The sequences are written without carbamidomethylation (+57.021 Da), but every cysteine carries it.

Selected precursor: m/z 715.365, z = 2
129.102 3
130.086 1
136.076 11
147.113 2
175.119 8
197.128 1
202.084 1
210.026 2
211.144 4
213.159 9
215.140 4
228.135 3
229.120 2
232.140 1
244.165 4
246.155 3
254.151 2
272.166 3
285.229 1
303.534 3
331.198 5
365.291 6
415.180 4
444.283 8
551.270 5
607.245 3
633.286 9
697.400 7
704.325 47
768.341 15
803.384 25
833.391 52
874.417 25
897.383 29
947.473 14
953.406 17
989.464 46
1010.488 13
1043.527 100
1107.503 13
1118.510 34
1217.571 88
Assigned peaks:
1217.57 → y11+
704.33 → y6+
989.46 → y9+
1118.51 → y10+
874.42 → y8+
803.38 → y7+
633.29 → y5+
213.16 → b2+
175.12 → y1+
415.18 → internal VEDA
246.16 → y2+
229.12 → internal VE
Rank 1: LVVEDAVAEEEAR
Conf.: 99%
PTMs: none
Chemical formula: C60H100N16O24
Monoisotopic mass: 1428.7096 Da
Share of listed intensity explained: 47%
Bond coverage: 9 of 12
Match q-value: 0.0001
Observed mass: 1428.715 Da

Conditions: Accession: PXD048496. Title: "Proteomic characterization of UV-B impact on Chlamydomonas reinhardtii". The biological material was derived from Chlamydomonas reinhardtii. The digest was prepared with trypsin. Instrument = Q Exactive HF.